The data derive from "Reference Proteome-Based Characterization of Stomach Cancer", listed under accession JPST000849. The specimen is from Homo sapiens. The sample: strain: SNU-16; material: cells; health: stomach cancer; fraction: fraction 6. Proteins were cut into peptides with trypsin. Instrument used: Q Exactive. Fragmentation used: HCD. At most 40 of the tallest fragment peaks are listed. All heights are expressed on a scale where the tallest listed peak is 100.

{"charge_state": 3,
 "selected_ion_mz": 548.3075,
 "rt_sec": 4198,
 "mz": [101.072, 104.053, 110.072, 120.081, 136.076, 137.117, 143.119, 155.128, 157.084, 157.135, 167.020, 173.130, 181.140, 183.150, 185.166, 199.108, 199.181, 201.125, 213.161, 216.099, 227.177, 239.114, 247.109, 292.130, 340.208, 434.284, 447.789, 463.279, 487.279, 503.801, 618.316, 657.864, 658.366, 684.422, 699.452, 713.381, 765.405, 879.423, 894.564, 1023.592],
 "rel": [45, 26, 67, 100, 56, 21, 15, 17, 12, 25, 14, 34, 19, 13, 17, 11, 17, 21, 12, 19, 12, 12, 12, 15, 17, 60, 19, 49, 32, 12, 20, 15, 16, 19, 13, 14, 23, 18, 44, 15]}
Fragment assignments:
y1+: 181.140
y4+: 434.284
y6+: 684.422
y8+: 894.564
y8++: 447.789
y9+: 1023.592
y11++: 657.864
y13++: 765.405
b2+: 201.125
y9-NH3++: 503.801
y12-NH3++: 713.381
a2+: 173.130
int. SQ: 216.099
int. QY: 292.130
imm. Q: 101.072
imm. H: 110.072
imm. Y: 136.076
y11++ 13C: 658.366
Proposed sequence: LSQYQEPLHLPGVR(+6)
Match probability: 99%
Could also be: -
Modified residues: a heavy SILAC label on R14
Calculated monoisotopic mass: 1641.8934 Da
Precursor error: +4.4 ppm
Bond coverage: 8 of 13
From protein: Propionyl-CoA carboxylase alpha chain, mitochondrial (PCCA, P05165)
Protein positions: 417-430
Species: Homo sapiens